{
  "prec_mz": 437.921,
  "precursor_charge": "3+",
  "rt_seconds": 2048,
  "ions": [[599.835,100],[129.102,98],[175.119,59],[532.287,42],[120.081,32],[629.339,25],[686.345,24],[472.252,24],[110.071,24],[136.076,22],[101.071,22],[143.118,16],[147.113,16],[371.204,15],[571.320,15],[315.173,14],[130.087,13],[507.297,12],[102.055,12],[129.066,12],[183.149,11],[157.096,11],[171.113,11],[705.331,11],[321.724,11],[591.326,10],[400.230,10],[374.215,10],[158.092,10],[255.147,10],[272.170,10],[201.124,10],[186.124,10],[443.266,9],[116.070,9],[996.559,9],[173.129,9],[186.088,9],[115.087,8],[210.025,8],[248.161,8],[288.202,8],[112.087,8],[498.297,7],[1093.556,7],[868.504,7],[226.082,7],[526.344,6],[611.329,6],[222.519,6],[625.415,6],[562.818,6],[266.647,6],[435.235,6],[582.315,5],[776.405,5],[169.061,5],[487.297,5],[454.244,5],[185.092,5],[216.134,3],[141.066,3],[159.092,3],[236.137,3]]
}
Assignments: 175.119 y1 +R; 288.202 y2 +L; 321.724 y5²⁺ +VRV; 443.266 y7²⁺ +NE; 507.297 y8²⁺ +Q; 571.320 y9²⁺ +Q; 599.835 y10²⁺ +G; 171.113 b2 +IG; 158.092 y1-NH3; 526.344 y4-NH3; 625.415 y5-NH3; 868.504 y7-NH3; 996.559 y8-NH3; 591.326 y10-NH3²⁺; 454.244 b8-H2O²⁺; 143.118 a2; 101.071 immonium Q; 102.055 immonium E; 112.087 immonium R-NH3
Candidate: IGQQNEVRVLR
Match probability: 0.99
Competing matches: none
Calculated mass: 1310.7419 Da | Bond coverage: 7 of 10 | Measured neutral mass: 1310.741 Da | Stretches of unproven order: N5-E6, V7-V9

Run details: Biological source: Homo sapiens. Experimental condition: material: colon tissue; method: LC-MS/MS, Q Exactive HF. Proteolytic enzyme: trypsin. Ion dissociation was performed by HCD.